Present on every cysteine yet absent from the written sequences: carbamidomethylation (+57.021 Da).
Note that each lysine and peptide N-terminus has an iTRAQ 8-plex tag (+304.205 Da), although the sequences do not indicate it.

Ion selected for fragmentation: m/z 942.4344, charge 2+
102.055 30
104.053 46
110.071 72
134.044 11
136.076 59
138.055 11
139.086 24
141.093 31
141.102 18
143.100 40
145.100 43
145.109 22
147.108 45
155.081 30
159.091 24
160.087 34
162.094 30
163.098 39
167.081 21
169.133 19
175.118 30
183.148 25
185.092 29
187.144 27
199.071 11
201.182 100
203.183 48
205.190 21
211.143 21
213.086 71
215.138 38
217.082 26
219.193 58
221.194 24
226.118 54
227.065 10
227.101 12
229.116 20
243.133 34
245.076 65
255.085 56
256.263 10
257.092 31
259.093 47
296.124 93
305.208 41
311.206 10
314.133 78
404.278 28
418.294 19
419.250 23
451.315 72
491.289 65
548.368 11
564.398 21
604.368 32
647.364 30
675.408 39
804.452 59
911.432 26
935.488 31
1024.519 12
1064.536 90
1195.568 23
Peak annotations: 296.124 int. PDT-H2O | 1064.536 b6+ | 314.133 int. PDT | 245.076 y2-H2O+ | 491.289 b1+ | 804.452 b4+ | 104.053 Imm-M | 305.208 intact tag | 675.408 b3+ | 604.368 b2+ | 935.488 b5+ | 102.055 Imm-E | 159.091 Imm-W | 1195.568 b7+ | 134.044 y1+
ID: WLAEMEMPDTLED
Match probability: 99%
Modifications: only the fixed ones
Formula: C75[13C]7H126N17[15N]O28S2
Monoisotopic mass: 1882.8636 Da
Precursor error: -4.9 ppm
Matched intensity: 31%
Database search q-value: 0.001
Residues the ladder does not order: P8-E12

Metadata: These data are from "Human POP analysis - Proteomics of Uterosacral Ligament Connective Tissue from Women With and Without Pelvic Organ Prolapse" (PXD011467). The sample was obtained from Homo sapiens. Sample conditions: material: uterosacral ligament connective tissue. Proteins were cut into peptides with trypsin. Run on Q Exactive.